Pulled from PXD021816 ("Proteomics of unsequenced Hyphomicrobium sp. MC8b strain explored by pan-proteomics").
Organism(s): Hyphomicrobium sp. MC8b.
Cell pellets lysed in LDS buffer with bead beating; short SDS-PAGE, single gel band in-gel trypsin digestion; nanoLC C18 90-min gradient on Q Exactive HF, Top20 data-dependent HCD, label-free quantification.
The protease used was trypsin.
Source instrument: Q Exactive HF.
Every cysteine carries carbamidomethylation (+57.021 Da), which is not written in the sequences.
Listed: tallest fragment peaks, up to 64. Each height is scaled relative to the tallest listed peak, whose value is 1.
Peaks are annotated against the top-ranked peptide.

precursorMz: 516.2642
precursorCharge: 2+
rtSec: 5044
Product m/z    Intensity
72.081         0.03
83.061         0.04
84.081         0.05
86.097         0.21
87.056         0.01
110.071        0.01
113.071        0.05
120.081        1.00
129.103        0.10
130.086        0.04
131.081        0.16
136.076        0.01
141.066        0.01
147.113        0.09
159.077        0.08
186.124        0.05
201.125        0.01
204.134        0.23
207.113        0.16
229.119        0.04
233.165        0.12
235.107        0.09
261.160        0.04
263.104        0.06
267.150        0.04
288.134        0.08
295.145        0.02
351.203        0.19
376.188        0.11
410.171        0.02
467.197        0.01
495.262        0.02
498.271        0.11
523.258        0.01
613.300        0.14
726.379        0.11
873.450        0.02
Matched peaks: imm(K-17) at 84.08, imm(L/I) at 86.10, imm(F) at 120.08, y1-18 at 129.10, y1-17 at 130.09, a2 at 131.08, b2-18 at 141.07, y1 at 147.11, b2 at 159.08, y2-18 at 186.12, int(LD-28) at 201.13, y2 at 204.13, int(SF-28) at 207.11, int(LD) at 229.12, int(FL-28) at 233.17, int(SF) at 235.11, int(FL) at 261.16, int(DF) at 263.10, int(FF-28) at 267.15, b3-18 at 288.13, int(FF) at 295.15, y3 at 351.20, int(FLD) at 376.19, int(DFF) at 410.17, int(DFFG) at 467.20, y4 at 498.27, int(FLDF) at 523.26, y5 at 613.30, y6 at 726.38, y7 at 873.45
Candidate: ASFLDFFGK (prob. 0.99)
PTMs: none; Molecular formula: C51H70N10O13; Share of listed intensity explained: 95%; Protein: Alanine--tRNA ligase (alaS, A0A1I7N360); Position in protein: 56-64; Order not fixed by the main ion series: A1-S2